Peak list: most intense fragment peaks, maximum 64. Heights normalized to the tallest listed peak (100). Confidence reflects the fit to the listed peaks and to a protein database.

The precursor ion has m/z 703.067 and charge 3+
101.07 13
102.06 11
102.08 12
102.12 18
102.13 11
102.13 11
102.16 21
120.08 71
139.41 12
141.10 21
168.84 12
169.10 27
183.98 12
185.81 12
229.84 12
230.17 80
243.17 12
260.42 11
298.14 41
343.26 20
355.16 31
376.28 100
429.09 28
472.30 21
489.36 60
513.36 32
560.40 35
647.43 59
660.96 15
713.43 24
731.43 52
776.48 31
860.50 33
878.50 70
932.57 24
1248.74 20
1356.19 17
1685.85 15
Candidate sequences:
* [TMT6plex]-IAVMSFPAEGVESAIK[TMT6plex] (99%)
Elemental formula: C90[13C]8H161N19[15N]2O27S | Calculated monoisotopic mass: 2106.1801 Da | Bonds covered: 10 of 15 | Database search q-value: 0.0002 | Protein: Cyclin-G-associated kinase (Gak, P97874) | Taxon: Rattus norvegicus | Measured neutral mass: 2106.179 Da
Explained peaks:
* 376.28 = y_1
* 489.36 = y_2
* 560.40 = y_3
* 647.43 = y_4
* 776.48 = y_5
* 932.57 = y_7
* 343.26 = b_1
* 513.36 = b_3
* 731.43 = b_5
* 878.50 = b_6
* 713.43 = b_5-H2O
* 860.50 = b_6-H2O
* 141.10 = int(PA-CO)
* 169.10 = int(PA)
* 298.14 = int(PAE)
* 355.16 = int(PAEG)
* 102.06 = Imm-E
* 120.08 = Imm-F
* 230.17 = intact tag

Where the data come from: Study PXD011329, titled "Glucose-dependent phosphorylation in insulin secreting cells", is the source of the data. Derived from Rattus norvegicus. The sample: strain: INS-1E; material: cell lysate; medium: Krebs-Ringer bicarbonate HEPES buffer; multiplexed conditions: high glucose 16.7 mM and low glucose 2.5 mM at 5, 30 and 60 min. The proteins underwent trypsin digestion. These spectra were measured on LTQ Orbitrap Elite.